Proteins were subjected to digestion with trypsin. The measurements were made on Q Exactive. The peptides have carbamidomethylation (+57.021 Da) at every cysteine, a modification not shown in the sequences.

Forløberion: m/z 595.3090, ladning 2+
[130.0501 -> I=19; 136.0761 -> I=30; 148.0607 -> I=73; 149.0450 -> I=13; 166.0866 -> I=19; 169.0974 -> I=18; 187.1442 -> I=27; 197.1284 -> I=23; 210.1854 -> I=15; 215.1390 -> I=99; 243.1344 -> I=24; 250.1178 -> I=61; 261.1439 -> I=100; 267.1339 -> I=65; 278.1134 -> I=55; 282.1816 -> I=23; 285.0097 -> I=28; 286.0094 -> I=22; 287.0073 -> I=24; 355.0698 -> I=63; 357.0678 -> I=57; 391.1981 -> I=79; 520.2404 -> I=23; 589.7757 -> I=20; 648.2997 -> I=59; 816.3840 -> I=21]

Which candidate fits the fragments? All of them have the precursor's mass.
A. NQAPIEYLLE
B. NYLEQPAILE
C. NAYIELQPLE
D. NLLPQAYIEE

B, sequence NYLEQPAILE. Match counts for b and y ions: 3 for A, 7 for B, 2 for C and 1 for D.

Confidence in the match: near certain
Peak annotations:
130.0501  y1-H2O
136.0761  imm Y
148.0607  y1
169.0974  internal PA
243.1344  y2-H2O
250.1178  a2
261.1439  y2
278.1134  b2
282.1816  internal PAI
391.1981  b3
520.2404  b4
648.2997  b5
816.3840  b7